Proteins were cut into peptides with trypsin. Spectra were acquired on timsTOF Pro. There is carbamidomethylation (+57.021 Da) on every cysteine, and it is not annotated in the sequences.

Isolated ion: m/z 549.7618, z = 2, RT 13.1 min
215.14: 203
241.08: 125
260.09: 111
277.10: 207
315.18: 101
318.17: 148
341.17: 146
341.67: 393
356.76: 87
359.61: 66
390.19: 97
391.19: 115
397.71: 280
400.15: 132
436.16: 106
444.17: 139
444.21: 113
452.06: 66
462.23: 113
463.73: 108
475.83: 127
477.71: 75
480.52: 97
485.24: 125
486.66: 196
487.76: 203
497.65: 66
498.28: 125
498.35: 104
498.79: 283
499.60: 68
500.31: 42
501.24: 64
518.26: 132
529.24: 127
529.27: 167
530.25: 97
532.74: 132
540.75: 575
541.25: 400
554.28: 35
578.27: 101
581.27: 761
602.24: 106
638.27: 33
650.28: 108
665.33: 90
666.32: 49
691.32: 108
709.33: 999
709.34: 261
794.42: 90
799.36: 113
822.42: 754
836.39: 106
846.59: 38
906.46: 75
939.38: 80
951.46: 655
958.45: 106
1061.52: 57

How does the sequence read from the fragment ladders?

Neutral mass 1097.509 Da (precursor m/z 549.7618, 2+).

b ions, from the N-terminus, starting at a proton (1.007):
b ion 315.18: +314.17 = a mass that would fit K + W
b ion 444.21: +129.03 = E
b ion 581.27: +137.06 = H
b ion 709.34: +128.07 = Q
b ion 822.42: +113.08 = L/I
b ion 951.46: +129.04 = E
From the final b ion to the full peptide (MH+, water subtracted): 129.05 = E

Putting the steps together: {314.17}EHQLEE. This is not a full sequence. Read L as L or I.

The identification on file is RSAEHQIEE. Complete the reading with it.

314.17 Da is RSA, whose residues add up to 314.170.
Peptide mass: 1097.510 Da (calculated).

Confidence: 98%
Peak identities:
y2 277.10
b3 315.18
y3 390.19
b4 444.21
prec-H2O^2 540.75
prec-NH3^2 541.25
b5 581.27
y5-NH3 638.27
b6-H2O 691.32
b6 709.34
a7 794.42
b7 822.42
b8 951.46